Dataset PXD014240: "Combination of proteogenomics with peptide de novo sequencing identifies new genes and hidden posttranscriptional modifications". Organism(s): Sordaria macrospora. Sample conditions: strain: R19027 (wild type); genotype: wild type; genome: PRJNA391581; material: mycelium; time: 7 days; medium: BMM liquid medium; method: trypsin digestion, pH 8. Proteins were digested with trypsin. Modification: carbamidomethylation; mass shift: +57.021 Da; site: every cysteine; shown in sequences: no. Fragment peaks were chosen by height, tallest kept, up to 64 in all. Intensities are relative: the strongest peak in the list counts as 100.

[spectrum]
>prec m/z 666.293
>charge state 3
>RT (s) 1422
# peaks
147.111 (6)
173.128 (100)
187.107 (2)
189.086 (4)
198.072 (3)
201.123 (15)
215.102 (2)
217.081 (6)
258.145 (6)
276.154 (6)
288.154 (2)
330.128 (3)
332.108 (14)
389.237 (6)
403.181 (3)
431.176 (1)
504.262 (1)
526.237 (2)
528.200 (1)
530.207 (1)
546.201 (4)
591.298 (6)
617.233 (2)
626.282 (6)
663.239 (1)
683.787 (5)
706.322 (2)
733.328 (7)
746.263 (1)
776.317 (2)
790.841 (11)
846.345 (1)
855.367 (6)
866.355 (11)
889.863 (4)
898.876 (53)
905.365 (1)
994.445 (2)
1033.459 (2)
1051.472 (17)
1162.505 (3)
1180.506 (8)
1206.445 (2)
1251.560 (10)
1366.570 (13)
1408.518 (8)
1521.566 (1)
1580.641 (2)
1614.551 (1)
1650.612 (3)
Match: SISEDVDAEGKCDSDIEK - 0.99
Modified residues: only the fixed ones
Elemental formula: C79H129N21O37S
Matched intensity: 90%
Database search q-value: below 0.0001
Taxon: Sordaria macrospora
Observed mass: 1995.857 Da
Residues whose order the peaks leave open: S1-I2
Assigned peaks: 173.128 = a2; 898.876 = y16^2+; 1051.472 = y9; 201.123 = b2; 332.108 = int(SED); 1366.570 = y12; 866.355 = y7; 790.841 = y14^2+; 1251.560 = y11; 1180.506 = y10; 733.328 = y13^2+; 591.298 = y5; 855.367 = y15^2+; 626.282 = y11^2+; 147.111 = y1; 276.154 = y2; 217.081 = int(SE); 258.145 = y2-18; 389.237 = y3; 683.787 = y12^2+; 189.086 = int(SE-28); 889.863 = y16-18^2+; 330.128 = int(DVD); 1162.505 = y10-18; 994.445 = y8; 706.322 = y6; 187.107 = int(DV-28); 1033.459 = y9-18; 215.102 = int(DV); 526.237 = y9^2+; 288.154 = b3; 846.345 = y15-18^2+; 504.262 = y4; 431.176 = int(SEDV)